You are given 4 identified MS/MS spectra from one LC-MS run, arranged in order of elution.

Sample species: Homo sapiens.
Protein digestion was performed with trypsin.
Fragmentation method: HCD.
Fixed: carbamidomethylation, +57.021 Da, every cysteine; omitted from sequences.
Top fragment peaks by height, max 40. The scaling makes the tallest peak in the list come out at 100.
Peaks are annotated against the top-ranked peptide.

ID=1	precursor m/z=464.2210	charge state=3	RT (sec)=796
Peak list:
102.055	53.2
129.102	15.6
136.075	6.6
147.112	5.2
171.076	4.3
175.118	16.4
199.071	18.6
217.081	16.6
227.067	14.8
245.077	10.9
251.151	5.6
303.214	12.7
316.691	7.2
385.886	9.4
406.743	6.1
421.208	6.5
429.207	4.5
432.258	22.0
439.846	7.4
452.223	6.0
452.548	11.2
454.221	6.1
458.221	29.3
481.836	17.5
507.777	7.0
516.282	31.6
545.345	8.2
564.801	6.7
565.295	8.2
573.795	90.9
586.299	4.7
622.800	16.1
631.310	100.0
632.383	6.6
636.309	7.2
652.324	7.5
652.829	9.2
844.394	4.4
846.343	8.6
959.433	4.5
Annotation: 631.310 -> y10^2, 573.795 -> y9^2, 102.055 -> a1, 516.282 -> y8^2, 458.221 -> precursor-18^3, 432.258 -> y3, 217.081 -> a2, 175.118 -> y1, 622.800 -> y10-17^2, 227.067 -> b2-18, 303.214 -> y2, 245.077 -> b2, 565.295 -> y9-17^2, 545.345 -> y4, 316.691 -> y5^2, 507.777 -> y8-17^2, 564.801 -> y9-18^2, 632.383 -> y5, 421.208 -> y10^3
Best match: [Acetyl]-SDDNRESLEKR
P(correct): 0.99
Other candidates: none
Theoretical neutral mass: 1389.6484 Da
Precursor neutral mass: 1389.641 Da

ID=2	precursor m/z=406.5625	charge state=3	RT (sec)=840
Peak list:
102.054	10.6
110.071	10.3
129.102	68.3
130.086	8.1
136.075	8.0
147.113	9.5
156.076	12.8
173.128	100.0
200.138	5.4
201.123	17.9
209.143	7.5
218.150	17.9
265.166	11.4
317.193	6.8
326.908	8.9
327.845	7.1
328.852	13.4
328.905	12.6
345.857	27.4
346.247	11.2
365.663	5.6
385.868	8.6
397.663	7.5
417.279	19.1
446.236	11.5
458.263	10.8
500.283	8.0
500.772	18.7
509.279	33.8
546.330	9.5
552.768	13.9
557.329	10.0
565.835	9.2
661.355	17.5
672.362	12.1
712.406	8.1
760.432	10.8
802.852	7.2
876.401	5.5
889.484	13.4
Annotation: 173.128 -> a2, 129.102 -> y1-18, 509.279 -> y9^2, 417.279 -> y4, 500.772 -> b9^2, 218.150 -> y2, 201.123 -> b2, 661.355 -> y6, 672.362 -> b6, 346.247 -> y3, 458.263 -> b4, 760.432 -> y7, 102.054 -> imm. E, 557.329 -> b5, 147.113 -> y1, 546.330 -> y5, 565.835 -> y10^2, 130.086 -> y1-17, 500.283 -> y9-18^2, 209.143 -> y4^2
Best match: SIKEVDEAKAK
P(correct): 0.99
Other candidates: none
Theoretical neutral mass: 1216.6663 Da
Precursor neutral mass: 1216.666 Da

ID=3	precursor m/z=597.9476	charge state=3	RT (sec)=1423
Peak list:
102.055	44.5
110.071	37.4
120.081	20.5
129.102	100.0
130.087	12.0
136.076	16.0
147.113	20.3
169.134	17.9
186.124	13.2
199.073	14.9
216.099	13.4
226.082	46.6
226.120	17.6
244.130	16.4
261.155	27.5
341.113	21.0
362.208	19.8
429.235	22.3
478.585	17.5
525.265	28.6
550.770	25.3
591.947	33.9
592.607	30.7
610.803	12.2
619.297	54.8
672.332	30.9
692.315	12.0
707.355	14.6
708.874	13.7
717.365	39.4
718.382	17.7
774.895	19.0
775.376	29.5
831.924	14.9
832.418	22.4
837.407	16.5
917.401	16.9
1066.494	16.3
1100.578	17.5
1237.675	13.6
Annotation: 129.102 -> y1-18, 619.297 -> y11^2, 226.082 -> b2-18, 102.055 -> a1, 717.365 -> y13^2, 110.071 -> imm. H, 591.947 -> precursor-18^3, 672.332 -> y5, 525.265 -> y4, 261.155 -> y2, 550.770 -> y10^2, 429.235 -> y7^2, 341.113 -> b3-18, 120.081 -> imm. F, 147.113 -> y1, 362.208 -> y3, 244.130 -> y2-17, 136.076 -> imm. Y, 216.099 -> a2, 186.124 -> int. GK, 130.087 -> y1-17
Best match: ENDPVHGADGKFYTNK
P(correct): 0.99
Other candidates: none
Theoretical neutral mass: 1790.8224 Da
Precursor neutral mass: 1790.821 Da

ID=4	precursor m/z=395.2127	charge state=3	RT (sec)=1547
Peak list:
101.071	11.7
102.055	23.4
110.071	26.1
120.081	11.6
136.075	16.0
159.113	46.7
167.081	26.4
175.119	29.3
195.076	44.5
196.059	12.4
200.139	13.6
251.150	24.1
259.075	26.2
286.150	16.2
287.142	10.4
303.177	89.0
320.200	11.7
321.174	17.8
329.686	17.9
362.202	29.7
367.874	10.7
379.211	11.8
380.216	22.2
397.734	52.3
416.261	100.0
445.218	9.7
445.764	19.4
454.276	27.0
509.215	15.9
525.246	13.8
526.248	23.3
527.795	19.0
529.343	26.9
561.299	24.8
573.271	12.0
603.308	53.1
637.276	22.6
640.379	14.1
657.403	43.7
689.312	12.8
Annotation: 416.261 -> y3, 303.177 -> y2, 397.734 -> y6^2, 657.403 -> y5, 175.119 -> y1, 454.276 -> y7^2, 529.343 -> y4, 259.075 -> b2-18, 110.071 -> imm. H, 251.150 -> int. LH, 102.055 -> a1, 637.276 -> b5-18, 445.764 -> y7-17^2, 527.795 -> y8^2, 286.150 -> y2-17, 509.215 -> b4-18, 640.379 -> y5-17, 379.211 -> int. LHQ, 101.071 -> imm. Q
Best match: EM[Oxidation]LHQIIQR
P(correct): 0.99
Other candidates: none
Theoretical neutral mass: 1182.6179 Da
Precursor neutral mass: 1182.616 Da